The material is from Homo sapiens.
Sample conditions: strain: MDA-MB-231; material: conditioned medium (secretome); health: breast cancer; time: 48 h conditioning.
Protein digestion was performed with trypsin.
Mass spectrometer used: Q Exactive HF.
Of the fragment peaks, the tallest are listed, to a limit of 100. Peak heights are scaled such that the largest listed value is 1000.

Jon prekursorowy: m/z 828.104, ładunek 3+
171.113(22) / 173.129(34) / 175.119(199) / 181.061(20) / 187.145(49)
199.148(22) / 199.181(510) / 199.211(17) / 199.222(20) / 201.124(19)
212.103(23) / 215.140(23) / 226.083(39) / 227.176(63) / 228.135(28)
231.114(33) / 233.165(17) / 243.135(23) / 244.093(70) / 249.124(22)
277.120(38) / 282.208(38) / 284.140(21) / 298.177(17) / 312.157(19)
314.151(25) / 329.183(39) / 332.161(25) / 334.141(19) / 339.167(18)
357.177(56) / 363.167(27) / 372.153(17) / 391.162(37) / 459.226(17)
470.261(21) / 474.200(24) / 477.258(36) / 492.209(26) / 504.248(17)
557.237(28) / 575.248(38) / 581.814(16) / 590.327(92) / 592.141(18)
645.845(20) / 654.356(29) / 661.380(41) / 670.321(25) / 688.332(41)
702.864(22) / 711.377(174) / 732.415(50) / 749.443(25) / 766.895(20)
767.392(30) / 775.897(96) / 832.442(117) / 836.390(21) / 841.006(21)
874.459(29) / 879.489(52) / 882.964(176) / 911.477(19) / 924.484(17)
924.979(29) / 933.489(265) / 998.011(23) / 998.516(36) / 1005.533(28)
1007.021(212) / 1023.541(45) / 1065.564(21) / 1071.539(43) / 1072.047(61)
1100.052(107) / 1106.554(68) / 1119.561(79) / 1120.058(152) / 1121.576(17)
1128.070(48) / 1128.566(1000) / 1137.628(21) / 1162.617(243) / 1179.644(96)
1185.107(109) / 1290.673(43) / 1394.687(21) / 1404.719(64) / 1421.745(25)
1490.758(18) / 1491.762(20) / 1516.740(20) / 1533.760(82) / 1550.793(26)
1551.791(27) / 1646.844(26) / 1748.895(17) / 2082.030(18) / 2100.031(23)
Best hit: IIGGEFTTIENQPWFAAIYRR (confidence 0.99)
Mods: none | Monoisotopic mass: 2481.2805 Da | Matched intensity: 83% | Bonds covered: 14 of 20 | Protein match: Urokinase-type plasminogen activator (PLAU, P00749) | Protein's organism: Homo sapiens | Neutral mass: 2481.290 Da | Order not shown by the fragments: P13-F15, A16-R20
Fragment matches: internal IG (171.11), y(1) (175.12), internal TI-CO (187.15), a(2) (199.18), internal TI (215.14), internal EN-H2O (226.08), b(2) (227.18), internal IGG (228.14), internal FT-H2O (231.11), internal IE (243.14), internal EN (244.09), internal FT (249.12), internal EF (277.12), internal PW (284.14), internal GEF (334.14), internal IEN-H2O (339.17), internal IEN (357.18), internal ENQ (372.15), internal GGEF (391.16), b(5) (470.26), y(3)-NH3 (477.26), y(9)-NH3^2+ (581.81), y(9)^2+ (590.33), y(10)-NH3^2+ (645.85), y(10)^2+ (654.36), y(5)-NH3 (661.38), y(11)-NH3^2+ (702.86), y(11)^2+ (711.38), y(6)-NH3 (732.42), y(6) (749.44), y(12)-H2O^2+ (766.90), y(12)-NH3^2+ (767.39), y(12)^2+ (775.90), y(13)^2+ (832.44), y(14)-NH3^2+ (874.46), y(7)-NH3 (879.49), y(14)^2+ (882.96), y(15)-H2O^2+ (924.48), y(15)-NH3^2+ (924.98), y(15)^2+ (933.49), y(16)-H2O^2+ (998.01), y(16)-NH3^2+ (998.52), y(16)^2+ (1007.02), y(8)-NH3 (1065.56), y(17)^2+ (1071.54), y(17)^2+ isotope (1072.05), y(18)^2+ (1100.05), y(19)-H2O^2+ (1119.56), y(19)-NH3^2+ (1120.06), y(19)^2+ (1128.57), y(9)-NH3 (1162.62), y(9) (1179.64), y(20)^2+ (1185.11), y(10)-NH3 (1290.67), y(11)-NH3 (1404.72), y(11) (1421.75), y(12)-NH3 (1533.76), y(12) (1550.79), y(12) isotope (1551.79), y(13)-NH3 (1646.84)